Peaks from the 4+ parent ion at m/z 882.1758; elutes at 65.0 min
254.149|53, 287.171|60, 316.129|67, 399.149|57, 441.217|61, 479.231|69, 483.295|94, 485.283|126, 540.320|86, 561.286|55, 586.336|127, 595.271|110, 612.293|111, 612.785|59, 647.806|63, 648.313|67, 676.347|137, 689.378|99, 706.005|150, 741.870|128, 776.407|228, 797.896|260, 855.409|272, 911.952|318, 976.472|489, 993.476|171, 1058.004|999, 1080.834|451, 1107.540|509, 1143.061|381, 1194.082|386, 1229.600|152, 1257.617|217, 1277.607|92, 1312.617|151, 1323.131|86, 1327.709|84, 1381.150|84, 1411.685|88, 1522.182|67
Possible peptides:
1) SAKPVGPEDMGATAVYELDTEKDRDAQSIFER	0.90
Modified residues: none; Formula: C150H237N41O55S; Bonds covered: 13 of 31; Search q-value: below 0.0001; Precursor neutral mass: 3524.674 Da; Residues whose order the peaks leave open: S1-K3, P4-V5, P7-D9, G11-T13, T20-D23, R24-R32
Labelled peaks:
561.286: y9^2+
797.896: y13^2+
855.409: y14^2+
911.952: y15^2+
976.472: y16^2+
1058.004: y17^2+
1107.540: y18^2+
1143.061: y19^2+
1257.617: y22^2+
1323.131: y23^2+
1522.182: y27^2+
287.171: b3
483.295: b5
540.320: b6
441.217: b9^2+
1312.617: b14
1411.685: b15
612.293: b13-H2O^2+
612.785: b13-NH3^2+
647.806: b14-H2O^2+
648.313: b14-NH3^2+
254.149: int(PVG)
399.149: int(GPED)
595.271: int(PVGPED)

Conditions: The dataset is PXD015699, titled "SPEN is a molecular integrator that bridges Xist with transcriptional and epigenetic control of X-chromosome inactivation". Organism(s): Mus musculus. Sample conditions: material: nuclear extract; extract: GFP-trap immunoprecipitate. The proteins underwent trypsin digestion. The measurements used Q Exactive HF-X as the mass spectrometer and HCD for fragmentation.